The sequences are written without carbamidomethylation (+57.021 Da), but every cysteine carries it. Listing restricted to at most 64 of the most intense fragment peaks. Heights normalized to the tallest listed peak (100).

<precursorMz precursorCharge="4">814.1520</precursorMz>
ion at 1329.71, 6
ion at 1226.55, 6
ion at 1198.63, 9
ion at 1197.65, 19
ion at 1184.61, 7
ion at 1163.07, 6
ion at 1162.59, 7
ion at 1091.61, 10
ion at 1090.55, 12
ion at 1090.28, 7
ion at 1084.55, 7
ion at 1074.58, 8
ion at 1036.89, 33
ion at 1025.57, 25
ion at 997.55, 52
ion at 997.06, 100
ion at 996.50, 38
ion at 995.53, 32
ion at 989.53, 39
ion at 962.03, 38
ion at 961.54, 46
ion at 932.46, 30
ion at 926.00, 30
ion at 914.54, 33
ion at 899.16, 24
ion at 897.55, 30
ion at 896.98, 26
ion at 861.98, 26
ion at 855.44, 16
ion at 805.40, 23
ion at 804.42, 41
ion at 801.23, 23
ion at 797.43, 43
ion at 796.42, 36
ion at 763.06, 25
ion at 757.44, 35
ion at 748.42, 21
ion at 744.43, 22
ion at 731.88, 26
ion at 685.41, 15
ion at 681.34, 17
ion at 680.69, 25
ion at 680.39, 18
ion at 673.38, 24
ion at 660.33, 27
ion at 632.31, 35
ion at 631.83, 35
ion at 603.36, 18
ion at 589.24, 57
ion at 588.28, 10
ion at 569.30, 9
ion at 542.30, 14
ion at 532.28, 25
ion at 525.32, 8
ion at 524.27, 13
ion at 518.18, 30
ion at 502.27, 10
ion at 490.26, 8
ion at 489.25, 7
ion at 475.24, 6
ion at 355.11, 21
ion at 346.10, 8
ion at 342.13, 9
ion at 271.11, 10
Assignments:
346.10	y3
475.24	y4
532.28	y5
603.36	y6
660.33	y7
804.42	y9
932.46	y11
1090.55	y13
631.83	y15(2+)
680.69	y24(3+)
995.53	y34(3+)
271.11	b3
342.13	b4
542.30	b6
673.38	b7
744.43	b8
914.54	b10
896.98	b19(2+)
996.50	b22(2+)
524.27	b6-H2O
1084.55	b12-H2O
1197.65	b13-H2O
1074.58	a12
797.43	b16(2+) or b9-H2O
805.40	y9 isotope
1091.61	y13 isotope
1198.63	b13-H2O isotope
Potential peptides: {"[+43.0058]-GAVASLMAAVSTLLQHAGAGAAGDGTGAGSGAGEQAK": 0.75}
Measured neutral mass: 3252.579 Da

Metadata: Source species: Acidithiobacillus caldus. Digestion protease: trypsin. The measurements were made on LTQ Orbitrap Elite. Fragments were measured at unit resolution, so match them within 0.5 m/z.